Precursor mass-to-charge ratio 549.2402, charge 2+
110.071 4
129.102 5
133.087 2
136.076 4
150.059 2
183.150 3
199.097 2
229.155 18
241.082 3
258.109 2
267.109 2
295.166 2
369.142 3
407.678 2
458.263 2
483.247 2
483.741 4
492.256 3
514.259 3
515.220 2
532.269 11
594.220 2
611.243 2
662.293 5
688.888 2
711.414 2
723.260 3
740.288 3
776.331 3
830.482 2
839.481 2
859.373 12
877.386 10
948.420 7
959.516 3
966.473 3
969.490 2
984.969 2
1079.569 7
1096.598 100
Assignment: REDNFNTAM, very high, 99%
PTMs: none; Chemical formula: C44H68N14O17S; Bonds covered: 5 of 8; Precursor neutral mass: 1096.466 Da; Order taken from the database: R1-N4
Marked peaks:
110.071 4 ?
129.102 5 ?
133.087 2 ?
136.076 4 ?
150.059 2 y(1)
183.150 3 ?
199.097 2 ?
229.155 18 ?
241.082 3 ?
258.109 2 ?
267.109 2 ?
295.166 2 ?
369.142 3 ?
407.678 2 ?
458.263 2 ?
483.247 2 ?
483.741 4 ?
492.256 3 ?
514.259 3 ?
515.220 2 b(4)
532.269 11 ?
594.220 2 ?
611.243 2 ?
662.293 5 b(5)
688.888 2 ?
711.414 2 ?
723.260 3 ?
740.288 3 ?
776.331 3 b(6)
830.482 2 ?
839.481 2 ?
859.373 12 b(7)-H2O
877.386 10 b(7)
948.420 7 b(8)
959.516 3 ?
966.473 3 ?
969.490 2 ?
984.969 2 ?
1079.569 7 ?
1096.598 100 ?

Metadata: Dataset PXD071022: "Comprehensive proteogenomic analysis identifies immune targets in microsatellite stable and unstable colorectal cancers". Sampled organism(s): Homo sapiens. Protease: none. What were the spectra measured on? Orbitrap Ascend.